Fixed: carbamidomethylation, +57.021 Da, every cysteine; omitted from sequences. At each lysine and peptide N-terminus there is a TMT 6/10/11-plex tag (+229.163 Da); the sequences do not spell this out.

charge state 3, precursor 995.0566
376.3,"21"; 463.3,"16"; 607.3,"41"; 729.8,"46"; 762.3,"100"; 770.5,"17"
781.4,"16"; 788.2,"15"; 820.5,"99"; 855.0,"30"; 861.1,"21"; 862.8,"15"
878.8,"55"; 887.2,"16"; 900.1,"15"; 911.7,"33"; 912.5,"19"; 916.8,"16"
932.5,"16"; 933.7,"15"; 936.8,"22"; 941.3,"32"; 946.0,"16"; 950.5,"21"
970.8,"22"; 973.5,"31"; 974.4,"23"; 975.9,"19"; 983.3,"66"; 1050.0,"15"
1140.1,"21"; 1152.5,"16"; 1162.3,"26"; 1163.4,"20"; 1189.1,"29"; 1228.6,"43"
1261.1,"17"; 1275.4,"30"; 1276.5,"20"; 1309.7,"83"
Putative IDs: no peptide assigned

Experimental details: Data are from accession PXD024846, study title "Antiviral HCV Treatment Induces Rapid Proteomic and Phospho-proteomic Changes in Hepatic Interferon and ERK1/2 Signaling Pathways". Sample: Homo sapiens. Recorded for this sample: material: liver biopsy; clinical group: chronic hepatitis C virus infection; treatment: before and after direct-acting antiviral therapy mixed in TMT plex. Data acquired on Orbitrap Fusion. Fragment masses are of low resolution, good to about 0.5 m/z.